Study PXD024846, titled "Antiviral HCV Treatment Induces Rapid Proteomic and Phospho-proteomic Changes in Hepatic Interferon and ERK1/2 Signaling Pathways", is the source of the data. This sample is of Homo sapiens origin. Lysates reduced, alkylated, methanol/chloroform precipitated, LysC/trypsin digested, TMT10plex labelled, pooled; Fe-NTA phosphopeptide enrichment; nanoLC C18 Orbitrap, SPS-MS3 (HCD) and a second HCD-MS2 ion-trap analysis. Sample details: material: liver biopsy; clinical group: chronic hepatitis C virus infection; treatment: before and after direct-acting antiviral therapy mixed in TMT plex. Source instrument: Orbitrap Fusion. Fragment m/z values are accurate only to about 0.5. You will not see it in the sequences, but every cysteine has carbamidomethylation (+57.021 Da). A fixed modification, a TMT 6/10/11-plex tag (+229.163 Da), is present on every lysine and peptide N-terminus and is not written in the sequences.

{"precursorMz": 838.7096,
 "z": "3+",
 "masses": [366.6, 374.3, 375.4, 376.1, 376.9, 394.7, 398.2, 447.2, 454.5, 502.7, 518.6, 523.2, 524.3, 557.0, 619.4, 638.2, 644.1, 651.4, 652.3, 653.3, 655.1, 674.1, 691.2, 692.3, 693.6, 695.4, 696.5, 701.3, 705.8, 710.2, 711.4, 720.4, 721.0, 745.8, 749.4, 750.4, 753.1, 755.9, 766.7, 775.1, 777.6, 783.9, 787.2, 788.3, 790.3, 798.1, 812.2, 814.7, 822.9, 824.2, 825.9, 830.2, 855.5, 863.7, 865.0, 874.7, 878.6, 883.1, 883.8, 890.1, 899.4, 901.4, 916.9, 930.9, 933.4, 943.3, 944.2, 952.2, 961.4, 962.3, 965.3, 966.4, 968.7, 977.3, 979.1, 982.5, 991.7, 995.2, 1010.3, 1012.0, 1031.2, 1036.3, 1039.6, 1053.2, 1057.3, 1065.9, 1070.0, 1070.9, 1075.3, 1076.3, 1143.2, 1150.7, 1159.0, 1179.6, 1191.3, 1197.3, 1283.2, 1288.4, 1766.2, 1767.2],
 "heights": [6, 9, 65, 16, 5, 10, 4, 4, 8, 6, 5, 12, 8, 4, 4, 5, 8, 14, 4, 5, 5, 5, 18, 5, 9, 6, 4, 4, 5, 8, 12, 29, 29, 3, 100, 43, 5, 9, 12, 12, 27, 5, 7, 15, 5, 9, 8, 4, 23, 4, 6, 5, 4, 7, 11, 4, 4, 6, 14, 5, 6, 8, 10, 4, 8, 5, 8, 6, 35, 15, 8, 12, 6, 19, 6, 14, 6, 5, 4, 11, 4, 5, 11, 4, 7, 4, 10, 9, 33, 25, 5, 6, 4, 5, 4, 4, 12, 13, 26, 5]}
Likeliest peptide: SQS(ph)TTFNPDDM(ox)SEPEFK 55%; or S(ph)QSTTFNPDDM(ox)SEPEFK 30%; or SQST(ph)TFNPDDM(ox)SEPEFK 10%
The fragments leave the site open.
From protein: Liprin-beta-1 (PPFIBP1, Q86W92)
Annotation for the leading candidate: 523.2 y2, 749.4 y4, 375.4 y4++, 965.3 y6, 720.4 y10++, 777.6 y11++, 901.4 y13++, 961.4 b6, 1075.3 b7, 775.1 b11++, 883.8 b13++, 1070.0 b16++, 711.4 y10-H2O++, 944.2 b6-NH3, 977.3 b7-H3PO4, 1057.3 b7-H2O, 750.4 y4 M+1, 962.3 b6 M+1, 1076.3 b7 M+1